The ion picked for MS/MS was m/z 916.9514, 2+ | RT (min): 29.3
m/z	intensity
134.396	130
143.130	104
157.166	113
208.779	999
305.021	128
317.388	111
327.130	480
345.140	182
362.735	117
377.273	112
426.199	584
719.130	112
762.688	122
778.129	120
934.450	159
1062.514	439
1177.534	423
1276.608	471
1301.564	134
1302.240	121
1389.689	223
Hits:
1. ENTVIVDGAGTEASVNTR [0.90]
Elemental formula: C74H125N23O31 | Mass error: -1.6 ppm | Intensity explained: 55% | Bonds covered: 6 of 17 | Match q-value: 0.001 | Order not shown by the fragments: E1-T3, G8-A9, G10-R18
Labelled peaks: 934.450 (y9), 1062.514 (y11), 1177.534 (y12), 1276.608 (y13), 1389.689 (y14), 345.140 (b3), 327.130 (b3-H2O), 426.199 (b4-H2O)

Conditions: The digestion used trypsin. Fragment spectra were generated by HCD and measured on Q Exactive HF.